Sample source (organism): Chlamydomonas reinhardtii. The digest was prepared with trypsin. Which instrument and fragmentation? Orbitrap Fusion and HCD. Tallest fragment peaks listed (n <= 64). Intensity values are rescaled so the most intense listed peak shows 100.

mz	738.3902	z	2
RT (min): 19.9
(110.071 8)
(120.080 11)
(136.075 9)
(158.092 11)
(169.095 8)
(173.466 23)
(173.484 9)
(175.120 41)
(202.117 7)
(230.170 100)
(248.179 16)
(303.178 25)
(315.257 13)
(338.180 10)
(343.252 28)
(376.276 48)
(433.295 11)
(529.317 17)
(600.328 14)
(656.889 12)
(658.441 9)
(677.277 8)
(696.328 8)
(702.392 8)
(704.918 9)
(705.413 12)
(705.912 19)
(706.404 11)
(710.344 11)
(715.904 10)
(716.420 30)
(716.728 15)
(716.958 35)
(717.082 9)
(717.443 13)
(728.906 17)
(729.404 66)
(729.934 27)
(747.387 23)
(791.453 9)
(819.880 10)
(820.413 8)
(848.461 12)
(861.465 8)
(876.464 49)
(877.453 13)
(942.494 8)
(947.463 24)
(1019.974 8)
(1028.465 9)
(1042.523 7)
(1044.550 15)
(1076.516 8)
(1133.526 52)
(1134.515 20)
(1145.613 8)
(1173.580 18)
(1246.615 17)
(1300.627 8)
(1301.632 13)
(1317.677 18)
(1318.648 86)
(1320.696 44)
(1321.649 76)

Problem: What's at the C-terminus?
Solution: R, arginine.

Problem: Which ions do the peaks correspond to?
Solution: imm(F) 120.080; y1-NH3 158.092; y1 175.120; intact tag 230.170; y3 303.178; a1 315.257; b1 343.252; b3 529.317; b5 729.404; y7 747.387; b6 876.464; y9 947.463; b8 1044.550; y10 1076.516; y11 1133.526; a9 1145.613; b9 1173.580; b11 1301.632

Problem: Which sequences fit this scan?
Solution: [TMT6plex]-LGEAEFPAEAGR (0.99)

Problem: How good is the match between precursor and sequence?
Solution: The deviation from the calculated m/z of 738.3882 is +2.7 ppm.